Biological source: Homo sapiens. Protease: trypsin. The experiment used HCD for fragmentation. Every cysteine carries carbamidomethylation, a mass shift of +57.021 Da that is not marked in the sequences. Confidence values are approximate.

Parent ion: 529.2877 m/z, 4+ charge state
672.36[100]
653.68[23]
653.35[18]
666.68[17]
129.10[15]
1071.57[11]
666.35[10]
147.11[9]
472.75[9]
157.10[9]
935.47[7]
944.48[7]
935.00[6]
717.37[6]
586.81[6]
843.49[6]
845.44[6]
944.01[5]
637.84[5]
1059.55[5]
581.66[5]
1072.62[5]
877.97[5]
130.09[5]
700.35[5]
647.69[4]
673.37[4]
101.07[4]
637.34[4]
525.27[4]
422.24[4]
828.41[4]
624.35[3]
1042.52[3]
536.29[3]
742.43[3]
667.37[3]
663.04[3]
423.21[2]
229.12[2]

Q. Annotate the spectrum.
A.
| m/z | ion |
|---|---|
| 101.07 | imm. Q |
| 129.10 | a2 |
| 130.09 | y1-NH3 |
| 147.11 | y1 |
| 157.10 | b2 |
| 229.12 | internal LD |
| 423.21 | y7^2 |
| 472.75 | y8^2 |
| 581.66 | y15^3 |
| 586.81 | y10^2 |
| 624.35 | y16^3 |
| 637.34 | y11^2 |
| 637.84 | y11^2+i |
| 653.35 | y17^3 |
| 653.68 | y17^3+i |
| 672.36 | y18^3 |
| 717.37 | y6 |
| 828.41 | y7-NH3 |
| 845.44 | y7 |
| 944.48 | y8 |

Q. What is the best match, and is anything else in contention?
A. VGSQLRSLTLDVQGRENNK, probability 0.99

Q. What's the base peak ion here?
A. The ion y18^3 gives the peak at m/z 672.36; it corresponds to the last 18 residues (GSQLRSLTLDVQGRENNK), charge 3+.

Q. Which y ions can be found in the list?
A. y1, y6, y7, y8, y10, y11, y15, y16, y17 and y18.

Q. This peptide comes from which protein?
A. Vascular cell adhesion protein 1 (VCAM1, P19320), residues 674 to 692.